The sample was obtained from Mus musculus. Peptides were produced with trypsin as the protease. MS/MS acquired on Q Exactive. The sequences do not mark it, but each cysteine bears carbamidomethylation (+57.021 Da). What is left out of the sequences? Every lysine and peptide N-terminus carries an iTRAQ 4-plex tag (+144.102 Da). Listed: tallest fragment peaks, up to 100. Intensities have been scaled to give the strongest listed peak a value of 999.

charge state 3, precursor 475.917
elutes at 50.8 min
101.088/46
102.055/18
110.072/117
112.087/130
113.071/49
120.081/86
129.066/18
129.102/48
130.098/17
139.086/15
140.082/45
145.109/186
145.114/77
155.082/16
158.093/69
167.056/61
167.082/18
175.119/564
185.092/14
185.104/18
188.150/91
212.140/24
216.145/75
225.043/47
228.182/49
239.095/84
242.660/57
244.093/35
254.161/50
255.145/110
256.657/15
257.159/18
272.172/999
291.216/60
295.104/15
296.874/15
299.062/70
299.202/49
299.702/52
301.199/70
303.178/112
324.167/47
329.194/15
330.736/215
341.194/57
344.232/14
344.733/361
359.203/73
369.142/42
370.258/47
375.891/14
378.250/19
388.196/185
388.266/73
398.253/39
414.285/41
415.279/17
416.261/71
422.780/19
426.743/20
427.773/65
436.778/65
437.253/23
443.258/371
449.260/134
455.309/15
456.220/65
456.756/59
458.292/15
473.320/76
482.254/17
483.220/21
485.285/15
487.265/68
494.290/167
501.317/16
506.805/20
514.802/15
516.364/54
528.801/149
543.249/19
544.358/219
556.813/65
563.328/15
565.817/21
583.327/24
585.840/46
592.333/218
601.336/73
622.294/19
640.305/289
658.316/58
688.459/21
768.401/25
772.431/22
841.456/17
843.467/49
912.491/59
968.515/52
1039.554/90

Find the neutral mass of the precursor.
Mass (neutral) 1424.729 Da, computed as (m/z − 1.00728) × 3.

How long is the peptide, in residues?
10 residues long.

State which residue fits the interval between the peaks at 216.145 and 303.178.
Observed difference: 87.033. Matching residue: serine (S). Residue mass: 87.032.

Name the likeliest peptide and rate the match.
ASLKPSDS(ph)PR
Certainty: good
Alternative assignments: ASLKPS(ph)DSPR (speculative)
The peaks do not settle the modification site.

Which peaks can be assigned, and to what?
m/z 112.087: imm. R-NH3
m/z 145.109: cleaved tag
m/z 158.093: y1-NH3
m/z 167.082: internal-PS-H2O
m/z 175.119: y1
m/z 185.092: internal-PS
m/z 188.150: a1
m/z 216.145: b1
m/z 254.161: y2-H2O
m/z 255.145: y2-NH3
m/z 272.172: y2
m/z 303.178: b2
m/z 341.194: y3-H3PO4
m/z 344.733: b4 2+
m/z 370.258: internal-KP
m/z 388.266: a3
m/z 398.253: b3-H2O
m/z 416.261: b3
m/z 427.773: b6-H2O 2+
m/z 436.778: b6 2+
m/z 443.258: prec-H3PO4 3+
m/z 455.309: internal-SLK-H2O
m/z 456.220: y4-H3PO4
m/z 456.756: y7-H3PO4 2+
m/z 473.320: internal-SLK
m/z 485.285: b7-H2O 2+
m/z 494.290: b7 2+
m/z 528.801: b8-H3PO4 2+
m/z 543.249: y5-H3PO4
m/z 556.813: y9-H3PO4 2+
m/z 640.305: y6-H3PO4
m/z 688.459: b4
m/z 912.491: y7-H3PO4

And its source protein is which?
Zinc finger protein 532 (Znf532, Q6NXK2), residues 326 to 335; it is shared, with other genes numbering 1.

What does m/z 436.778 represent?
The m/z 436.778 peak is b6 2+, meaning the first 6 residues (ASLKPS), charge 2+.

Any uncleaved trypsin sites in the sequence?
Missed cleavages: none.